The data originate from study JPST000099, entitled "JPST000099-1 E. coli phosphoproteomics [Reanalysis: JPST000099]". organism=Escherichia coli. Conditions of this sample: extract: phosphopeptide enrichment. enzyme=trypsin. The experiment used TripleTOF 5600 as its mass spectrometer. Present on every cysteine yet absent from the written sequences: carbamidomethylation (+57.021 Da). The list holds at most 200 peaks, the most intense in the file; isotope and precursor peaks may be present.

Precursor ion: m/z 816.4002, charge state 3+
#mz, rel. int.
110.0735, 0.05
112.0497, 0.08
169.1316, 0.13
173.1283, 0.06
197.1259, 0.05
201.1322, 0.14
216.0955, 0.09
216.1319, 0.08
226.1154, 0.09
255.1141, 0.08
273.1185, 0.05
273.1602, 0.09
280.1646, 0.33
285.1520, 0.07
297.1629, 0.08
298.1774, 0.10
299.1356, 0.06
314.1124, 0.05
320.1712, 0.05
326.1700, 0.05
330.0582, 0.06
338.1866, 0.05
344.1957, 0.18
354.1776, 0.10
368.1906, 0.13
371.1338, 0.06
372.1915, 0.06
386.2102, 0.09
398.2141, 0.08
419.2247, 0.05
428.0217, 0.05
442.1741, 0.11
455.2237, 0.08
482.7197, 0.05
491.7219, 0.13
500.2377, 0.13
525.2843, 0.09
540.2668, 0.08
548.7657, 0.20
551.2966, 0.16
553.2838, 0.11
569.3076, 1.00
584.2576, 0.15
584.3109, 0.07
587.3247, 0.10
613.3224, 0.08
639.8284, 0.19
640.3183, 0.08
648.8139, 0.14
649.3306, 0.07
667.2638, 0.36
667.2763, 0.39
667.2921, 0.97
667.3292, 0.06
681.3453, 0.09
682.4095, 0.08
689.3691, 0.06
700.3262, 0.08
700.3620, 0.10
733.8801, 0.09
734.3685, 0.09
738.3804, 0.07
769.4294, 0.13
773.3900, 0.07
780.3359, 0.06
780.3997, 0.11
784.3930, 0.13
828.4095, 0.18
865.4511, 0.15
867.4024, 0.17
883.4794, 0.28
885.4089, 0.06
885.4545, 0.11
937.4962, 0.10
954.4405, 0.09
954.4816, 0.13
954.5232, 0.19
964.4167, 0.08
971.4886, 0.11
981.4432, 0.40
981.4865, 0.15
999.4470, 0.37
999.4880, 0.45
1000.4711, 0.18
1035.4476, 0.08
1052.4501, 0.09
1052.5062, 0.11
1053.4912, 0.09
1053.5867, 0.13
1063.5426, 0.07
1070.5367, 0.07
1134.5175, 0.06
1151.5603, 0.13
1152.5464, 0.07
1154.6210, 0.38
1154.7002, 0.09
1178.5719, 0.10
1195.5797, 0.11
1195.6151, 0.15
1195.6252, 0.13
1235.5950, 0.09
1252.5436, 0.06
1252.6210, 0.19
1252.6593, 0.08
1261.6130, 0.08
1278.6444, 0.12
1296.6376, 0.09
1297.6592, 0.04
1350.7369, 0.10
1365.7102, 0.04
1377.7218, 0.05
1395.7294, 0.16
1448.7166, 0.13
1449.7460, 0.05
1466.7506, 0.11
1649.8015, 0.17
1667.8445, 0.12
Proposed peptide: SQTVHFQGNPVTVANSIPQAGS[+79.9663]K (confident, 99%)
Modifications: phosphorylation on S22 | Chemical formula: C102H164N31O37P | Calculated mass: 2446.1642 Da | Explained intensity: 55% | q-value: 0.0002 | Protein: Thiol peroxidase (tpx, P0A864) | Residues: 2-24 | Measured neutral mass: 2446.179 Da
Ion assignments:
H immonium: 110.0735
b2+: 216.0955
y2-H3PO4+: 216.1319
internal ANS: 273.1185
y3-H3PO4+: 273.1602
internal PVT-H2O: 280.1646
y6-H3PO4++: 285.1520
internal PVT: 298.1774
b3-H2O+: 299.1356
y2+: 314.1124
internal TVH-H2O: 320.1712
internal TVH: 338.1866
y4-H3PO4+: 344.1957
internal PQAG: 354.1776
y3+: 371.1338
internal VANS: 372.1915
y4+: 442.1741
y9-NH3++: 482.7197
b9-NH3++: 491.7219
b9++: 500.2377
a5+: 525.2843
b10++: 548.7657
b5+: 553.2838
y6-H3PO4+: 569.3076
b12-H2O++: 639.8284
b12-NH3++: 640.3183
b12++: 648.8139
y6+: 667.2763
y13-H2O++: 667.3292
b14++: 733.8801
y8-H3PO4+: 769.4294
b7+: 828.4095
y8+: 867.4024
y9-H3PO4+: 883.4794
b8+: 885.4089
y10-H3PO4+: 954.4816
y9-NH3+: 964.4167
y9+: 981.4432
b9+: 999.4470
y10-NH3+: 1035.4476
y11-H3PO4+: 1053.5867
y11-NH3+: 1134.5175
y11+: 1151.5603
y12-H3PO4+: 1154.6210
b11-NH3+: 1178.5719
b11+: 1195.5797
y12-NH3+: 1235.5950
y12+: 1252.6210
b12-H2O+: 1278.6444
b12+: 1296.6376
y14-H3PO4+: 1350.7369
b13-H2O+: 1377.7218
b13+: 1395.7294
y14+: 1448.7166
b14-NH3+: 1449.7460
b14+: 1466.7506
b16-H2O+: 1649.8015
b16+: 1667.8445